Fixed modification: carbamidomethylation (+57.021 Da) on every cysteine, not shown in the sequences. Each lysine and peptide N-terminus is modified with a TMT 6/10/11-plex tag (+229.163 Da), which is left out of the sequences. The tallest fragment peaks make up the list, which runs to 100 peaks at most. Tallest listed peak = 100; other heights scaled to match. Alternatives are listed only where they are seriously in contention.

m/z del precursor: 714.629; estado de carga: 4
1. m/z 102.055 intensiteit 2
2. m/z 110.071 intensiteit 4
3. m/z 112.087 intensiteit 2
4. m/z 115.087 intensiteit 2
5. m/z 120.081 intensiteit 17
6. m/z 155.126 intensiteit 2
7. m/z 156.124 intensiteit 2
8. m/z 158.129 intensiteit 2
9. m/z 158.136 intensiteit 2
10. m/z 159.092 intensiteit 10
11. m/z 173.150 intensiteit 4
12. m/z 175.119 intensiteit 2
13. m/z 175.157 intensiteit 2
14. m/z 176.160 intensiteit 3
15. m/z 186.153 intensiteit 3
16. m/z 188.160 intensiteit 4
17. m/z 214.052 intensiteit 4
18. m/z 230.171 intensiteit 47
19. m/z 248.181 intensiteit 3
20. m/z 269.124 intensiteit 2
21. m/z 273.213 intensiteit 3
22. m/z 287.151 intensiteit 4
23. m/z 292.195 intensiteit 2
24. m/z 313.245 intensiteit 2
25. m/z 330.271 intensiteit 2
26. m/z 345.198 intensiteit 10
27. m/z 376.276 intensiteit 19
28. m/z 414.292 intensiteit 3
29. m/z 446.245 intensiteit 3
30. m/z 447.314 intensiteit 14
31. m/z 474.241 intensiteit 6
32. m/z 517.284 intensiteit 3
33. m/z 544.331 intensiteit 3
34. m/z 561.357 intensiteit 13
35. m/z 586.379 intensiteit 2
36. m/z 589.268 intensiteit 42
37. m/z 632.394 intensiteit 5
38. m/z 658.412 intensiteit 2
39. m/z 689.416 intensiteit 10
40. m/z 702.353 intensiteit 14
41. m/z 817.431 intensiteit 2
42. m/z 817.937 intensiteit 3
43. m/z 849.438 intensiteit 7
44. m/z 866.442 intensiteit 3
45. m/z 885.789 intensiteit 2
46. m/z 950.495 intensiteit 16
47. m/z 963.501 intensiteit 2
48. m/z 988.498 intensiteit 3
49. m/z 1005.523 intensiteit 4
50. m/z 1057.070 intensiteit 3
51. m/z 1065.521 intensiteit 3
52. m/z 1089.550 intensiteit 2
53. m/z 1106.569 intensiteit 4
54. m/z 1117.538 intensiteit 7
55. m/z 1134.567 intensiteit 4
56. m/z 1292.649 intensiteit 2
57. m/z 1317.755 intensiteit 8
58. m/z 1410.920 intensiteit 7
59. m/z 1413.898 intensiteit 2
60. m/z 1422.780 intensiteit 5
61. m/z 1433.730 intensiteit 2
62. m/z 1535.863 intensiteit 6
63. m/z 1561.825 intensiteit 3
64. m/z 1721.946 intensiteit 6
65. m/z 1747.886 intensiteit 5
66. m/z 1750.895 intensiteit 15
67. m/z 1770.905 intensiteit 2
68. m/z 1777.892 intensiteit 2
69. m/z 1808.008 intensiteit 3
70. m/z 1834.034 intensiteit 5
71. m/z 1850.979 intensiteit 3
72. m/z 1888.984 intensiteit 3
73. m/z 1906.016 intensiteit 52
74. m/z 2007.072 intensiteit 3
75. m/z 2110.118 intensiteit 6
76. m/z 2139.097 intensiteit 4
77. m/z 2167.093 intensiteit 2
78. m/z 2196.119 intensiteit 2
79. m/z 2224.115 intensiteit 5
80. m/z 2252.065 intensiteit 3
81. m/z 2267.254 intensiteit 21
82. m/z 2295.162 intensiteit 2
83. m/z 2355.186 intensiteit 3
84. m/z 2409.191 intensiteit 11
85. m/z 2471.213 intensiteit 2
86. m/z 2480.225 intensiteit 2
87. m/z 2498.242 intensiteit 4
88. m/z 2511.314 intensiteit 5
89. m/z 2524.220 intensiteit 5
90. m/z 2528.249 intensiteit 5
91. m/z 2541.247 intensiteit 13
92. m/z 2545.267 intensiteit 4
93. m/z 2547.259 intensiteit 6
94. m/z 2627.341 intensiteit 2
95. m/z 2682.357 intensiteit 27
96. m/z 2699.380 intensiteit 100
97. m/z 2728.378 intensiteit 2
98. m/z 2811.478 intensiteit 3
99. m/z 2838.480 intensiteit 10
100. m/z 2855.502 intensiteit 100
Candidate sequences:
  DEDLFREWLKDTCGANAK (99%)
Molecular formula: C117[13C]12H202N29[15N]3O38S
From protein: Barrier-to-autointegration factor (BANF1, O75531)
Observed mass: 2854.487 Da
Order not fixed by the main ion series: F5-R6
Fragment assignments:
ion	m/z
y1	376.276
y2	447.314
y3	561.357
y4	632.394
y5	689.416
y7	950.495
y8	1065.521
y9	1422.780
y10	1535.863
y11	1721.946
y12	1850.979
y15	2267.254
y17	2511.314
b1	345.198
b2	474.241
b3	589.268
b4	702.353
b6	1005.523
b7	1134.567
b9	1433.730
b11	1906.016
b12	2007.072
b13	2167.093
b14	2224.115
b15	2295.162
b16	2409.191
b17	2480.225
y3-NH3	544.331
b6-NH3	988.498
b7-NH3	1117.538
b11-NH3	1888.984
a2	446.245
a7	1106.569
a13	2139.097
a14	2196.119
prec	2855.502
internal LKD	586.379
Imm-E	102.055
Imm-R-NH3	112.087
Imm-F	120.081
Imm-W	159.092
tag ion	230.171

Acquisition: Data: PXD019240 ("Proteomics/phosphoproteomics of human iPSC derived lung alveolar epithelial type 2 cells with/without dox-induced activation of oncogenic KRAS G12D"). Sample source (organism): Homo sapiens. The sample: strain: iPSC line with NKX2-1 GFP and SFTPC tdTomato reporters; material: iPSC-derived alveolar epithelial type 2 cells; genotype: doxycycline-inducible KRAS G12D in AAVS1; extract: whole proteome; tmt mix: doxycycline vs vehicle. The proteins had been digested by trypsin. Acquired on Q Exactive HF-X. Multiply charged fragments may be listed at their singly charged m/z, since the data were charge-deconvoluted.